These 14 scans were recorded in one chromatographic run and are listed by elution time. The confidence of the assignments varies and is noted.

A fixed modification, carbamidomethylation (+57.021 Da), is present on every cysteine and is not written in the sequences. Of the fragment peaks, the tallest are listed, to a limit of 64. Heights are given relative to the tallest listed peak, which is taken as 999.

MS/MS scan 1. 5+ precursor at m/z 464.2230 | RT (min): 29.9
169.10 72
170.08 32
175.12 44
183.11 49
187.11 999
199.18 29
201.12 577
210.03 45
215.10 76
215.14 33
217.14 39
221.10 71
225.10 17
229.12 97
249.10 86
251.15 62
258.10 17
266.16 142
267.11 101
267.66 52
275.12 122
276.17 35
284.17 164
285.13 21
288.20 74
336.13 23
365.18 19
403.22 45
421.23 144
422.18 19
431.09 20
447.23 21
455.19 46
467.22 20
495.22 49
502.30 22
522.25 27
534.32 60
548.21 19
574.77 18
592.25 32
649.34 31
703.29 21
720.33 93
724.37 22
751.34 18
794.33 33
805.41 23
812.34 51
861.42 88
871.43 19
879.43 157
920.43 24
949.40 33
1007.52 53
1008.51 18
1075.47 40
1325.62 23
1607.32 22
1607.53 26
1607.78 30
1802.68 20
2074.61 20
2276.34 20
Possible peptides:
#1 DVDLEHSTEHFKTEDIHHK	90%
Backbone bonds with an ion: 7 of 18 | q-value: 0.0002 | Observed mass: 2316.079 Da
Labelled peaks:
187.11,a2
201.12,internal DL-CO
284.17,y2
879.43,y7
421.23,y3
266.16,y2-H2O
275.12,internal HH
267.11,internal EH
229.12,internal DL
861.42,y7-H2O
249.10,internal EH-H2O
215.10,b2
251.15,internal IH
534.32,y4
1007.52,y8
267.66,y4++
495.22,internal DLEH
455.19,internal EHST
403.22,y3-H2O
276.17,internal FK
649.34,y5
285.13,internal HF
467.22,internal LEHS
225.10,internal HS

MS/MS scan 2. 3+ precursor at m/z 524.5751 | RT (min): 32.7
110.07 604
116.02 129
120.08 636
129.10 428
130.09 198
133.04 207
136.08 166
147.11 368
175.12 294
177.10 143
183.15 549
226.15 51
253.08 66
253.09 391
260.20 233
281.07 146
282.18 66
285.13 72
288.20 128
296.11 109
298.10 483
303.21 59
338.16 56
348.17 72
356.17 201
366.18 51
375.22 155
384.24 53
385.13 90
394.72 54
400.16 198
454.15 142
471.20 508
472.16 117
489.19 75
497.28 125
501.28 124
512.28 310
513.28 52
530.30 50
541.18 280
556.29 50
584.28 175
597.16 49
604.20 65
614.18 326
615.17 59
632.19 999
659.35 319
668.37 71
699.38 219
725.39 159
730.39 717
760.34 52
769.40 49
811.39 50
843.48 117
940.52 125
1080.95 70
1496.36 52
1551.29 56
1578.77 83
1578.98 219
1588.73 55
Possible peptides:
#1 CHSSCPIAFHDLK	99%
Backbone bonds with an ion: 11 of 12 | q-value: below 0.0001 | Observed mass: 1570.703 Da
Labelled peaks:
632.19,b5
730.39,y6
120.08,F immonium
110.07,H immonium
471.20,internal AFHD
298.10,b2
129.10,y1-H2O
253.09,internal HD
147.11,y1
614.18,b5-H2O
659.35,y5
512.28,y4
260.20,y2
133.04,a1
356.17,internal AFH
400.16,internal FHD
130.09,y1-NH3
375.22,y3
454.15,b4-H2O
940.52,y8
472.16,b4
843.48,y7
385.13,b3
285.13,internal FH
282.18,internal PIA
604.20,a5
366.18,internal HDL

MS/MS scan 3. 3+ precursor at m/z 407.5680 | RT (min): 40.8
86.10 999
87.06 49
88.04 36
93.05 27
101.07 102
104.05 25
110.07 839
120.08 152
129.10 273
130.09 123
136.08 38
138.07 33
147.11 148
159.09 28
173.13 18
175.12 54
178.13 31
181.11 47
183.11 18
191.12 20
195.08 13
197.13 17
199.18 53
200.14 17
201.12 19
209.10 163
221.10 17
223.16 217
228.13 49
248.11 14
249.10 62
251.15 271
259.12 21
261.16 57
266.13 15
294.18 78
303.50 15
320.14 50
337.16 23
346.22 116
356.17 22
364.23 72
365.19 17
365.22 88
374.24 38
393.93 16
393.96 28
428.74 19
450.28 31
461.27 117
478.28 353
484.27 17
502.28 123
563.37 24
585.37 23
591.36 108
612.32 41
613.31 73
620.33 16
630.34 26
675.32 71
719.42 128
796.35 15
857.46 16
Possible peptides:
#1 HLLNIQHAFK	99%
Backbone bonds with an ion: 8 of 9 | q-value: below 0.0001 | Observed mass: 1219.682 Da
Labelled peaks:
86.10,L/I immonium
110.07,H immonium
478.28,b4
129.10,y1-H2O
251.15,b2
223.16,a2
209.10,internal HA
120.08,F immonium
147.11,y1
719.42,b6
502.28,y4
130.09,y1-NH3
346.22,b3-H2O
591.36,b5
101.07,Q immonium
365.22,y3
294.18,y2
613.31,y5-NH3
364.23,b3
87.06,N immonium
228.13,internal LN
181.11,internal HA-CO
450.28,a4
630.34,y5
563.37,a5
337.16,internal QHA
356.17,internal HAF
428.74,b7++
183.11,y3++
484.27,y4-H2O
200.14,internal LN-CO
857.46,y7
266.13,internal QH

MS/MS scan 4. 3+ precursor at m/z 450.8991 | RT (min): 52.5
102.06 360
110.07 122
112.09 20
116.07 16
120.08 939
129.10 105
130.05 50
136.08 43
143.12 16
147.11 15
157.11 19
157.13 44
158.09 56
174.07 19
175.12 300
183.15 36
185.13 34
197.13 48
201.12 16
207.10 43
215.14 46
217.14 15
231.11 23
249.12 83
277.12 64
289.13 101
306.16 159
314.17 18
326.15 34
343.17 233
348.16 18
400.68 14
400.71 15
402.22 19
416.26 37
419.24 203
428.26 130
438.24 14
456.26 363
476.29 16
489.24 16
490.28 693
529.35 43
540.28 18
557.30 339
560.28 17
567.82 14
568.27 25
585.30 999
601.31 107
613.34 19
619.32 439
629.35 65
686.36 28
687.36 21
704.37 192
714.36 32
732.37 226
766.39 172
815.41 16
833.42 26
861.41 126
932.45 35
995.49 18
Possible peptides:
#1 RGELEFEALMR	99%
Backbone bonds with an ion: 8 of 10 | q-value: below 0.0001 | Observed mass: 1349.675 Da
Labelled peaks:
585.30,b5
120.08,F immonium
490.28,y4
619.32,y5
456.26,b4
102.06,E immonium
557.30,a5
175.12,y1
343.17,b3
732.37,b6
419.24,y3
704.37,a6
766.39,y6
306.16,y2
428.26,a4
861.41,b7
601.31,y5-H2O
289.13,y2-NH3
249.12,internal EF-CO
277.12,internal EF
158.09,y1-NH3
157.13,internal AL-CO
932.45,b8
326.15,b3-NH3
185.13,internal AL
714.36,b6-H2O
833.42,a7
568.27,b5-NH3
112.09,R-NH3 immonium
402.22,y3-NH3
157.11,y1-H2O
348.16,internal FEA
314.17,internal EAL
560.28,y9-H2O++
438.24,b4-H2O

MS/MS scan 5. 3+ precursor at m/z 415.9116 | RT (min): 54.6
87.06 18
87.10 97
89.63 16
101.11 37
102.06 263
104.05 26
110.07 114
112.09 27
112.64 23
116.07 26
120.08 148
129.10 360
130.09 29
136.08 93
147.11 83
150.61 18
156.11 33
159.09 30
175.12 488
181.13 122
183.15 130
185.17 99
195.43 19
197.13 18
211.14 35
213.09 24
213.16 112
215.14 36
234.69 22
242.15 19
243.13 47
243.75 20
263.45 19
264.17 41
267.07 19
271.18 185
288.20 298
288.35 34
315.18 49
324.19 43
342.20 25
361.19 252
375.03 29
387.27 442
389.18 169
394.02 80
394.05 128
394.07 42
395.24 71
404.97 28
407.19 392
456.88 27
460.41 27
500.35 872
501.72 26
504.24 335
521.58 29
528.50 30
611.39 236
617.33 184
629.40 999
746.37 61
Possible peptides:
#1 KYDPIELVLR	99%
Backbone bonds with an ion: 7 of 9 | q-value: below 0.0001 | Observed mass: 1244.713 Da
Labelled peaks:
629.40,y5
500.35,y4
175.12,y1
387.27,y3
407.19,b3
504.24,b4
288.20,y2
102.06,E immonium
611.39,y5-H2O
271.18,y2-NH3
617.33,b5
389.18,b3-H2O
183.15,internal PI-CO
213.16,internal LV
185.17,internal LV-CO
136.08,Y immonium
746.37,b6
243.13,internal IE
324.19,internal ELV-H2O
264.17,a2
101.11,a1
215.14,internal IE-CO
211.14,internal PI
112.09,R-NH3 immonium
342.20,internal ELV
213.09,internal DP

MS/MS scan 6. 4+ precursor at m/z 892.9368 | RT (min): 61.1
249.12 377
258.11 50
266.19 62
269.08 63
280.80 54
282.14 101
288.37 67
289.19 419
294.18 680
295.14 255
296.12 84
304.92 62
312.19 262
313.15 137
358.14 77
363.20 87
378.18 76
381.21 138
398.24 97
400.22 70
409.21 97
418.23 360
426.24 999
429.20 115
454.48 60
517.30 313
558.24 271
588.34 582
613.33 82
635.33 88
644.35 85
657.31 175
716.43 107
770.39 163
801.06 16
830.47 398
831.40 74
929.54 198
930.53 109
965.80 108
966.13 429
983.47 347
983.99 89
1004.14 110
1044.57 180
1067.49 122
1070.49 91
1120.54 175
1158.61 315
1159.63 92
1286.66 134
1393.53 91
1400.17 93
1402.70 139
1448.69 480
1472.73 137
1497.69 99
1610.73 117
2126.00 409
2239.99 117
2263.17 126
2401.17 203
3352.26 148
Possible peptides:
#1 TFPTINPTTEEVICHVQEADQNDVNKAVEAAK	90%
Backbone bonds with an ion: 14 of 31 | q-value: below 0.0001 | Observed mass: 3567.718 Da
Labelled peaks:
426.24,internal PTIN
294.18,internal PTI-H2O
588.34,y6
289.19,y3
2126.00,y19
830.47,y8
418.23,y4
983.47,y18++
1158.61,y11
517.30,y5
558.24,internal PTTEE
312.19,internal PTI
295.14,internal NPT-H2O
929.54,y9
1044.57,y10
657.31,internal PTTEEV
313.15,internal NPT
1472.73,y14
1286.66,y12
965.80,y26+++
716.43,y7
635.33,y12-NH3++
358.14,internal DQN
400.22,y4-H2O

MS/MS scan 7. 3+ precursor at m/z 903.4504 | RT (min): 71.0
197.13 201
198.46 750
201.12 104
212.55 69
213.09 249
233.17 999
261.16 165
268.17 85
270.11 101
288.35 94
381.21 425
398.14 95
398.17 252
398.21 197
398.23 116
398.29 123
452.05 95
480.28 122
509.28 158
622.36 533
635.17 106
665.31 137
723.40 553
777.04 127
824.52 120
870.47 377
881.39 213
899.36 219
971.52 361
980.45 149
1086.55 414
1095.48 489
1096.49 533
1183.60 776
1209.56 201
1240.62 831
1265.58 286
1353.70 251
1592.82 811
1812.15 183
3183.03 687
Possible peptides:
#1 FLPVAMEHTDVDLGPDTFTLQSFK	90%
Backbone bonds with an ion: 11 of 23 | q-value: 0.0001 | Observed mass: 2707.329 Da
Labelled peaks:
233.17,a2
1240.62,b11
1183.60,y10
723.40,y6
622.36,y5
381.21,y3
1086.55,y9
870.47,y7
971.52,y8
1353.70,y12
213.09,internal PD
197.13,internal PV
261.16,b2
509.28,y4
665.31,internal PVAMEH
270.11,internal GPD
268.17,internal PVA

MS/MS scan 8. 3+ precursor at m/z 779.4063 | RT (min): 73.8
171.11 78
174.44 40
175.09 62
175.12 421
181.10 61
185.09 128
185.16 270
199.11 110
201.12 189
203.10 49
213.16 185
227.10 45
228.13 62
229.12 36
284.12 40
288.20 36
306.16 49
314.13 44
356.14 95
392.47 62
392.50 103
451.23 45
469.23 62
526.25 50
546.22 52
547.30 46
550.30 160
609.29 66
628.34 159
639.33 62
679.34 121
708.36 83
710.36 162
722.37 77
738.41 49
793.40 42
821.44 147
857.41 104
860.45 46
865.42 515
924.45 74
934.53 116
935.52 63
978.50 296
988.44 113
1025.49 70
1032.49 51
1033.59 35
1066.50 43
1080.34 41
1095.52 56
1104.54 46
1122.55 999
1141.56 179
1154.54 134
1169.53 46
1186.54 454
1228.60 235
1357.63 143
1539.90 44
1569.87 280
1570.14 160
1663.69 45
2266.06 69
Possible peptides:
#1 IVLGPEELTVVPTMM(ox)YCVIR	85%
Backbone bonds with an ion: 9 of 19 | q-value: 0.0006 | Observed mass: 2335.197 Da
Labelled peaks:
1122.55,y9-CH4SO
1186.54,y9
175.12,y1
185.16,a2
213.16,b2
710.36,y5
934.53,b9-H2O
988.44,y7
857.41,y6
356.14,internal PEE
924.45,y7-CH4SO
1025.49,y8-CH4SO
469.23,internal PEEL
738.41,b7
547.30,y4
793.40,y6-CH4SO
284.12,internal GPE
288.20,y2
1033.59,b10-H2O

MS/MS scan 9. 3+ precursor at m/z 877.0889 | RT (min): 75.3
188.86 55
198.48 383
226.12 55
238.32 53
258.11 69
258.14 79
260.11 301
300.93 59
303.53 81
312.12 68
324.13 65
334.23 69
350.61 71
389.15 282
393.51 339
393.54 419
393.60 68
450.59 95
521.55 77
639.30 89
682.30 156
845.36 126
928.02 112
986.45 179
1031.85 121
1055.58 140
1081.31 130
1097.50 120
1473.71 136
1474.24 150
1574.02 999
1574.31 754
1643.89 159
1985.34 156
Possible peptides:
#1 MQEAPVSDLGKDVVMALYDYQEK	60%
Observed mass: 2628.245 Da
Labelled peaks:
260.11,b2
389.15,b3
682.30,y5
1473.71,y12
845.36,y6
258.14,y2-H2O

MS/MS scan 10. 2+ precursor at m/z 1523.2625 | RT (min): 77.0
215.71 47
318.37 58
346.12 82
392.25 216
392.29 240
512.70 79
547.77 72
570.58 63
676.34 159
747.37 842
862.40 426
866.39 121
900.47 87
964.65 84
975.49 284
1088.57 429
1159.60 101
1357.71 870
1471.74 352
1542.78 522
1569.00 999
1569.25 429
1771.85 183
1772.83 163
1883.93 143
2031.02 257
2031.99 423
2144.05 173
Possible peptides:
#1 INGASEESLIFLNDANPTALLDASANTQR	90%
Backbone bonds with an ion: 11 of 28 | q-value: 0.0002 | Observed mass: 3044.510 Da
Labelled peaks:
1357.71,y13
747.37,y7
1542.78,y15
1088.57,y10
862.40,y8
2031.99,y19
1471.74,y14
975.49,y9
1771.85,y17
676.34,y6
1159.60,y11
346.12,internal SEE

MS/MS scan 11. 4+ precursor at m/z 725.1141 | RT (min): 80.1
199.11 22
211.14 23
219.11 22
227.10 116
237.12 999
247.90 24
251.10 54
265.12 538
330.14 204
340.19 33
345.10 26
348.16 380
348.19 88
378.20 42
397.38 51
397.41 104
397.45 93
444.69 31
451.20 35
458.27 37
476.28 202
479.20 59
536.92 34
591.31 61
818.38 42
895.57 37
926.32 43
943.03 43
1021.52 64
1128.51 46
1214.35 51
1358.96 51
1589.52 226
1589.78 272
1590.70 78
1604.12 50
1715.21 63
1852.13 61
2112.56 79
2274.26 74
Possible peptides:
#1 TYLPSYMPEIVEQWRNWLDKSNK	90%
Backbone bonds with an ion: 6 of 22 | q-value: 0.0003 | Observed mass: 2896.427 Da
Labelled peaks:
237.12,a2
265.12,b2
348.16,internal PSY
330.14,internal PSY-H2O
476.28,y4
227.10,internal PE
348.19,y3
1021.52,y16++
591.31,y5
479.20,internal PSYM
251.10,internal SY
378.20,b3
458.27,y4-H2O
340.19,internal PEI
211.14,internal LP
199.11,internal PE-CO

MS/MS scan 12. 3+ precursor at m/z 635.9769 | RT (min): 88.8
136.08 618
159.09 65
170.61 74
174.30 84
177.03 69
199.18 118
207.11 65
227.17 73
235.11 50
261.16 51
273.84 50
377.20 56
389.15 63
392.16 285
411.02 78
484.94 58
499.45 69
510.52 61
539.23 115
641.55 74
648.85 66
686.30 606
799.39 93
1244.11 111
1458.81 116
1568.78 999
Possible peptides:
#1 LLIDCLSEYLFTCMK	90%
Backbone bonds with an ion: 4 of 14 | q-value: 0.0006 | Observed mass: 1904.909 Da
Labelled peaks:
136.08,Y immonium
686.30,y5
199.18,a2
539.23,y4
799.39,y6
227.17,b2
389.15,internal IDC

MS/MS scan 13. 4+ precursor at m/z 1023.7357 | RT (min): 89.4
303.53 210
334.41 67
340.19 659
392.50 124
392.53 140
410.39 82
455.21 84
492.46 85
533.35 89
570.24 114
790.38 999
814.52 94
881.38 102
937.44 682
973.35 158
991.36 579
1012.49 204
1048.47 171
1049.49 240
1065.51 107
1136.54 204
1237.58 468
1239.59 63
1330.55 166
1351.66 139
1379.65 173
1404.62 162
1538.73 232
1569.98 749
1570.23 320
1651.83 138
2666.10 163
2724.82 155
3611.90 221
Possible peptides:
#1 ICETEDDQPIEVPLEDDDTLLLSTLTAQFPDCTGLK	90%
Backbone bonds with an ion: 9 of 35 | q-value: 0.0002 | Observed mass: 4090.914 Da
Labelled peaks:
790.38,y7
937.44,y8
340.19,internal PIE
991.36,b8
1237.58,y11
1538.73,y14
1136.54,y10
1048.47,y9-NH3
1330.55,b11
973.35,b8-H2O
1651.83,y15
570.24,internal PLEDD
1065.51,y9
455.21,internal PLED

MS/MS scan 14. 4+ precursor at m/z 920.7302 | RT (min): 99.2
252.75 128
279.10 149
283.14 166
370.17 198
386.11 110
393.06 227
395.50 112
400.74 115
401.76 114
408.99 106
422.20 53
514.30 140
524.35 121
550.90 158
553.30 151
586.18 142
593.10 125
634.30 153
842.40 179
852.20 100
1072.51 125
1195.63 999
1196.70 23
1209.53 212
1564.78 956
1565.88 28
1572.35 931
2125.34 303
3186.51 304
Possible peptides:
#1 ELNTICNQVLALLEDYLLPNASPDDSKVFFLK	60%
Observed mass: 3678.892 Da
Labelled peaks:
1195.63,y10
1564.78,y14
370.17,internal PNAS
283.14,internal PNA
553.30,b5-H2O
1072.51,b9

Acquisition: Species of origin: Schistosoma mansoni. The protein sample was treated with trypsin for digestion.